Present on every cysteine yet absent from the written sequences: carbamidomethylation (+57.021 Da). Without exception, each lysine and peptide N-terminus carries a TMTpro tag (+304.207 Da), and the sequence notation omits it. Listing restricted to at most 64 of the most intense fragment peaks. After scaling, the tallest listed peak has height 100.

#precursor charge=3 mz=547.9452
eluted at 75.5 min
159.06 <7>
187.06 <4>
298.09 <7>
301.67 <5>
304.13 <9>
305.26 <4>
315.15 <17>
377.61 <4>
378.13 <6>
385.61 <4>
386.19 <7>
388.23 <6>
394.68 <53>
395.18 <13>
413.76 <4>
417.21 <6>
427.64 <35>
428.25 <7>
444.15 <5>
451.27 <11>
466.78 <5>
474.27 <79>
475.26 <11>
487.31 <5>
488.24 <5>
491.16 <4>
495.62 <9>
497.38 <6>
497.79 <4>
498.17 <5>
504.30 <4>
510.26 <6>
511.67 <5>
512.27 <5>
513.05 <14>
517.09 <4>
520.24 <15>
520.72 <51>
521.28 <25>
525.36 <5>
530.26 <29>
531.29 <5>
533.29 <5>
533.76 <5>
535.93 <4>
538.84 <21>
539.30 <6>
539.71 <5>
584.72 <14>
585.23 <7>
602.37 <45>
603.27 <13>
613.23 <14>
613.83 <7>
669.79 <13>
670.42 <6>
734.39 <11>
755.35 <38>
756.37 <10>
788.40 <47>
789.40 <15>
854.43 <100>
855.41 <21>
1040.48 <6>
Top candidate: GYDDVWQGLER
Assignment confidence: confident, 99%
Competing matches: none
PTMs: only the fixed ones
Share of listed intensity explained: 67%
Cleavages seen: 8 of 10
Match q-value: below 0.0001
Protein: Homogentisate 1,2-dioxygenase (hmgA, A0ABY3WRB6)
Species: Streptomyces formicae
Order not shown by the fragments: G1-Y2
Identified fragments:
159.06 <7> [imm W]
187.06 <4> [unassigned]
298.09 <7> [unassigned]
301.67 <5> [y5²⁺]
304.13 <9> [y2]
305.26 <4> [unassigned]
315.15 <17> [unassigned]
377.61 <4> [unassigned]
378.13 <6> [unassigned]
385.61 <4> [unassigned]
386.19 <7> [unassigned]
388.23 <6> [unassigned]
394.68 <53> [y6²⁺]
395.18 <13> [unassigned]
413.76 <4> [unassigned]
417.21 <6> [y3]
427.64 <35> [b5²⁺]
428.25 <7> [unassigned]
444.15 <5> [y7²⁺]
451.27 <11> [unassigned]
466.78 <5> [unassigned]
474.27 <79> [y4]
475.26 <11> [y4 isotope]
487.31 <5> [unassigned]
488.24 <5> [unassigned]
491.16 <4> [unassigned]
495.62 <9> [unassigned]
497.38 <6> [a2]
497.79 <4> [unassigned]
498.17 <5> [unassigned]
504.30 <4> [unassigned]
510.26 <6> [unassigned]
511.67 <5> [unassigned]
512.27 <5> [unassigned]
513.05 <14> [unassigned]
517.09 <4> [unassigned]
520.24 <15> [unassigned]
520.72 <51> [b6²⁺]
521.28 <25> [unassigned]
525.36 <5> [b2]
530.26 <29> [unassigned]
531.29 <5> [unassigned]
533.29 <5> [unassigned]
533.76 <5> [unassigned]
535.93 <4> [unassigned]
538.84 <21> [unassigned]
539.30 <6> [unassigned]
539.71 <5> [unassigned]
584.72 <14> [b7²⁺]
585.23 <7> [unassigned]
602.37 <45> [y5]
603.27 <13> [y5 isotope]
613.23 <14> [b8²⁺]
613.83 <7> [unassigned]
669.79 <13> [b9²⁺]
670.42 <6> [unassigned]
734.39 <11> [b10²⁺]
755.35 <38> [b4]
756.37 <10> [b4 isotope]
788.40 <47> [y6]
789.40 <15> [y6 isotope]
854.43 <100> [b5]
855.41 <21> [b5 isotope]
1040.48 <6> [b6]

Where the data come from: The origin of the sample is Streptomyces formicae. Sample details: material: whole-cell biomass; medium: SFM agar; time: 5 days growth. Protein digestion was performed with trypsin. Mass spectrometer Orbitrap Eclipse, fragmentation CID. Expect fragment mass errors of up to 0.5 m/z.